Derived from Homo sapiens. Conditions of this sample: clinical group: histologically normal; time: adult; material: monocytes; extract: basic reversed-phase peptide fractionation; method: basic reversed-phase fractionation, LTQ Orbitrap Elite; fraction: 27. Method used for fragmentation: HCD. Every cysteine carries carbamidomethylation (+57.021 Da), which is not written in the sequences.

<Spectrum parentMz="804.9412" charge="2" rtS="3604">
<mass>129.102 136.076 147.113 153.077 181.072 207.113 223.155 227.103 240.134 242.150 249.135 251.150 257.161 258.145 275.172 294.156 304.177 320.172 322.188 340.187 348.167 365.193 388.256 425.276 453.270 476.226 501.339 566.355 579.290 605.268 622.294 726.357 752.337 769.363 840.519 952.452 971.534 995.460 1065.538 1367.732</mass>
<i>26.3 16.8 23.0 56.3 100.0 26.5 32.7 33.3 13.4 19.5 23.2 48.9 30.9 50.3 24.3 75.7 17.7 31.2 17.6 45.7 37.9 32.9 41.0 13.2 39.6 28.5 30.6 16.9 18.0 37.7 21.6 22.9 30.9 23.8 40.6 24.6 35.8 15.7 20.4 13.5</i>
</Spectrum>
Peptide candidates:
#1 (+43.01)-HLAQEFPEIIIQK	secure
Mods: carbamylation on the N-terminus
Monoisotopic mass: 1607.8671 Da
Source protein: Platelet endothelial cell adhesion molecule (PECAM1, P16284)
Protein positions: 262-274
Observed mass: 1607.868 Da
Residues whose order the peaks leave open: Q4-E5, P7-E8
Identified fragments:
- 129.10: y1-H2O
- 147.11: y1
- 153.08: a1
- 181.07: b1
- 227.10: int(PE)
- 242.15: int(IQ)
- 257.16: y2-H2O
- 258.15: y2-NH3
- 275.17: y2
- 294.16: b2
- 340.19: int(PEI)
- 365.19: b3
- 388.26: y3
- 453.27: int(PEII)
- 476.23: b4-NH3
- 501.34: y4
- 566.36: int(PEIII)
- 605.27: b5-NH3
- 622.29: b5
- 752.34: b6-NH3
- 769.36: b6
- 840.52: y7
- 995.46: b8